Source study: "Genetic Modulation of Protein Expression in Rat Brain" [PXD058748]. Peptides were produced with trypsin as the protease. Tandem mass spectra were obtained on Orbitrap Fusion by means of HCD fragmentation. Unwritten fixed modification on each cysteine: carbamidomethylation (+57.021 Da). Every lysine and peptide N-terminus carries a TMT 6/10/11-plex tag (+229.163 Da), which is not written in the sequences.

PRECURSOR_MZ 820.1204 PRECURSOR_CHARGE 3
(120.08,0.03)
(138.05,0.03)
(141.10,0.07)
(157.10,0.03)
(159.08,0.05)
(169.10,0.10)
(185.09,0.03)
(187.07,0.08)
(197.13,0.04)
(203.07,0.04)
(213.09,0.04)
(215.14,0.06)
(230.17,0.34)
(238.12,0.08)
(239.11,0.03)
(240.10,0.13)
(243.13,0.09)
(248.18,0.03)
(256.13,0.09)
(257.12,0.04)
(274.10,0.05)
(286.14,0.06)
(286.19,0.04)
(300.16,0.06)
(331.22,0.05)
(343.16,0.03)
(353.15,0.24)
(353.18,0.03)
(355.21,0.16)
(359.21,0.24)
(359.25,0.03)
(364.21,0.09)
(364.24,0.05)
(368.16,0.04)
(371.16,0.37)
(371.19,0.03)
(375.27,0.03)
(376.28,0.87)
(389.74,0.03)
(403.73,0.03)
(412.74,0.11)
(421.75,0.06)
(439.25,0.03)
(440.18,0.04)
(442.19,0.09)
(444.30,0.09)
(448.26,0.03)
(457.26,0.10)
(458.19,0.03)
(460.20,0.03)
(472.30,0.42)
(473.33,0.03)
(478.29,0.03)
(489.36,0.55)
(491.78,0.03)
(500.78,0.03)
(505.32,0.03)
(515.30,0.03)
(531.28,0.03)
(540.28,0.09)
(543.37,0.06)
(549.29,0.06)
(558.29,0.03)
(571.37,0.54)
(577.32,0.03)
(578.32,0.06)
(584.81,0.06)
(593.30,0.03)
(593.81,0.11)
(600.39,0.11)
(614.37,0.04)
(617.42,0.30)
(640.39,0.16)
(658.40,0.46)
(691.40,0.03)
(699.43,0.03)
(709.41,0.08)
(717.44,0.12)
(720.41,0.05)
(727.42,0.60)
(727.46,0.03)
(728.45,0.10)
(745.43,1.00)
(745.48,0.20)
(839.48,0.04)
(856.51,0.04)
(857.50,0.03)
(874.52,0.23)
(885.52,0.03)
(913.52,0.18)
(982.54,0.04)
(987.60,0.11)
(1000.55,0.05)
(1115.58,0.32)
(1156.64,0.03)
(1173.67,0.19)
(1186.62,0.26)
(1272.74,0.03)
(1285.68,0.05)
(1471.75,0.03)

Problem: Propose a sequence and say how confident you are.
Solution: EIVSSPASDAVGELEQQLK (high, 99%)

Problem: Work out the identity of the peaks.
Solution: 745.43 b5, 376.28 y1, 727.42 b5-H2O, 489.36 y2, 571.37 b3, 658.40 b4, 472.30 b2, 371.16 internal PASD, 230.17 whole tag, 1115.58 b9, 617.42 y3, 1186.62 b10, 359.21 b1, 874.52 y5, 745.48 y4, 1173.67 y8, 913.52 b7, 640.39 b4-H2O, 717.44 a5, 600.39 y3-NH3, 987.60 y6, 728.45 y4-NH3, 169.10 internal PA, 243.13 internal EL, 444.30 a2, 442.19 internal PASDA, 256.13 internal SPA, 187.07 internal DA, 238.12 internal SPA-H2O, 141.10 internal PA-CO, 300.16 internal GEL, 215.14 internal EL-CO, 543.37 a3, 286.14 internal DAV, 159.08 internal AS, 1285.68 b11, 274.10 internal ASD, 331.22 a1, 1000.55 b8, 257.12 internal QQ, 856.51 y5-H2O, 203.07 internal SD, 982.54 b8-H2O, 1156.64 y8-NH3, 885.52 a7, 857.50 y5-NH3, 1272.74 y9, 157.10 internal VG, 727.46 y4-H2O, 359.25 y1-NH3, 185.09 internal SP, 1471.75 b13, 371.19 internal LEQ, 353.18 internal LEQ-H2O, 343.16 internal SSPA

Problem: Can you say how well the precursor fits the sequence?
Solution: The computed m/z is 820.1196; the error is therefore +1.0 ppm.

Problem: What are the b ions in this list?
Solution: b1, b2, b3, b4, b5, b7, b8, b9, b10, b11 and b13.

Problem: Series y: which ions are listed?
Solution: y1, y2, y3, y4, y5, y6, y8 and y9.

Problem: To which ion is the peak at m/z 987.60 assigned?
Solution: Peak m/z 987.60 -> y6: the last 6 residues (LEQQLK), charge 1+.